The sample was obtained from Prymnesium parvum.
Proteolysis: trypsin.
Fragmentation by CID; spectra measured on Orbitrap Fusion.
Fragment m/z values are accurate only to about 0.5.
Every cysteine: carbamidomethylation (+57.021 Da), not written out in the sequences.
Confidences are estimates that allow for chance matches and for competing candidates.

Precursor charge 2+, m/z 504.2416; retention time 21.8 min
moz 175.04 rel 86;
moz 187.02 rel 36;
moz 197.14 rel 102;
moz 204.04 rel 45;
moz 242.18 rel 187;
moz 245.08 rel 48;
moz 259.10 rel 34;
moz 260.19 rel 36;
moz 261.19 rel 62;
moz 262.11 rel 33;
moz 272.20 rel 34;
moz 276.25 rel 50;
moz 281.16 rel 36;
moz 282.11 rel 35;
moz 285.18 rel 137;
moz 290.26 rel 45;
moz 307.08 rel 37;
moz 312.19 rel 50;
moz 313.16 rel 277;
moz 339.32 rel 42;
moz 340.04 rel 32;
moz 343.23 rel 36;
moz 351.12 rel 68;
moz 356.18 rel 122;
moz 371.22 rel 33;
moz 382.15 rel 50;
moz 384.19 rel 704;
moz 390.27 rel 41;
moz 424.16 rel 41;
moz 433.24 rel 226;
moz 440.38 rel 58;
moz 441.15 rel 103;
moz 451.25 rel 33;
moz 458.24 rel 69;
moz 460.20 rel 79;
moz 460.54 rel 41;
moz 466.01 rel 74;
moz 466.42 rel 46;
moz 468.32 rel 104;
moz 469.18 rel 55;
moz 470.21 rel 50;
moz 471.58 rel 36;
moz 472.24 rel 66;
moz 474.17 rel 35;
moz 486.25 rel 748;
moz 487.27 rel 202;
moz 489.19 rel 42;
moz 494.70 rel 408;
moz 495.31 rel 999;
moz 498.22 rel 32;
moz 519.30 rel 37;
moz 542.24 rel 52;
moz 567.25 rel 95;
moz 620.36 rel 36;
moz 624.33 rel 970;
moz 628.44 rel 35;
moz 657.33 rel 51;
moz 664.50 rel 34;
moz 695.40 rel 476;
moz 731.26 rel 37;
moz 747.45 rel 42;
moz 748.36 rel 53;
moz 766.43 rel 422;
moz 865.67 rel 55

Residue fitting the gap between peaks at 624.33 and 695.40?
Peak-to-peak difference 71.07; matches alanine (A), residue mass 71.04.

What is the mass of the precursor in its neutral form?
The value is 1006.469 Da, the product of (m/z − 1.00728) and 2.

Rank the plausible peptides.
{"AAVAAGTDM[Oxidation]GK": "high"}

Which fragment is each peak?
y2 204.04 | b3 242.18 | a4 285.18 | b4 313.16 | y3 351.12 | a5 356.18 | b5 384.19 | y9²⁺ 433.24 | b6 441.15 | parent-H2O²⁺ 495.31 | b7 542.24 | y5 567.25 | y6 624.33 | b8 657.33 | y7 695.40 | y8-H2O 748.36 | y8 766.43

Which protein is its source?
Adenylate kinase active site lid domain-containing protein (AB1Y20_012175, A0AB34IQF8), residues 51 to 61.

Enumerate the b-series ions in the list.
b3, b4, b5, b6, b7 and b8.

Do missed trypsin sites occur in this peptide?
No.

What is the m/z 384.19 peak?
The m/z 384.19 peak is b5, meaning the first 5 residues (AAVAA), charge 1+.